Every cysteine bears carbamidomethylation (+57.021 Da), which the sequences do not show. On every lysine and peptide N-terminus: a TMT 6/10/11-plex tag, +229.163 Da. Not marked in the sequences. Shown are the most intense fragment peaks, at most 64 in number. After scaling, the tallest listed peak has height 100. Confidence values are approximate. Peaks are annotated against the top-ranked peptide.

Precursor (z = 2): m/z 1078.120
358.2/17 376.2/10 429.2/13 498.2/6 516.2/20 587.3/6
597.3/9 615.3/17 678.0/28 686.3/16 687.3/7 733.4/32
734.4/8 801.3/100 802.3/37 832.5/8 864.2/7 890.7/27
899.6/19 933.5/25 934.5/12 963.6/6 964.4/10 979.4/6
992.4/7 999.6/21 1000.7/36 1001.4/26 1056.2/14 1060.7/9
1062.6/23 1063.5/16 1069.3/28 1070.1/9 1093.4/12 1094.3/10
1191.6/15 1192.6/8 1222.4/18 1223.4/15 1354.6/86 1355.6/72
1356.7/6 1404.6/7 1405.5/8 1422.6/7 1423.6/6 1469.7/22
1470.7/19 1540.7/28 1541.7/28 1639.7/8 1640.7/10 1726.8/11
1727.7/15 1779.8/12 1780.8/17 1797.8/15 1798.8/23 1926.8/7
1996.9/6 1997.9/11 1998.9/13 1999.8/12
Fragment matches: 376.2 (y(1) +K), 733.4 (y(2) +K), 832.5 (y(3) +V), 933.5 (y(4) +T), 1062.6 (y(5) +E), 1191.6 (y(6) +E), 1354.6 (y(7) +Y), 678.0 (y(7)(2+)), 1469.7 (y(8) +D), 1540.7 (y(9) +A), 1639.7 (y(10) +V), 1726.8 (y(11) +S), 864.2 (y(11)(2+)), 1797.8 (y(12) +A), 899.6 (y(12)(2+)), 358.2 (b(1) +Q), 429.2 (b(2) +A), 516.2 (b(3) +S), 615.3 (b(4) +V), 686.3 (b(5) +A), 801.3 (b(6) +D), 964.4 (b(7) +Y), 1093.4 (b(8) +E), 1222.4 (b(9) +E), 1422.6 (b(11) +TV), 1779.8 (b(12) +K), 498.2 (b(3)-18), 597.3 (b(4)-18), 1404.6 (b(11)-18), 1405.5 (b(11)-17), 587.3 (a(4)), 1069.3 (precursor-18(2+)), 687.3 (b(5) iso1), 734.4 (y(2) iso1), 802.3 (b(6) iso1), 934.5 (y(4) iso1), 1063.5 (y(5) iso1), 1094.3 (b(8) iso1), 1192.6 (y(6) iso1), 1223.4 (b(9) iso1), 1355.6 (y(7) iso1), 1423.6 (b(11) iso1), 1470.7 (y(8) iso1), 1541.7 (y(9) iso1), 1640.7 (y(10) iso1)
Leading candidate: QASVADYEETVKK [99%]
Modified residues: only the fixed ones; Chemical formula: C87[13C]12H162N19[15N]3O30; Calculated mass: 2154.2141 Da; Intensity explained: 77%; Bond coverage: 12 of 12; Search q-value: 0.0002; Residues the ladder does not order: none

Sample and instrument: Sample from Homo sapiens. Peptides were generated by digestion with trypsin. These are CID spectra acquired on Orbitrap Fusion Lumos. Fragment m/z values are accurate only to about 0.5.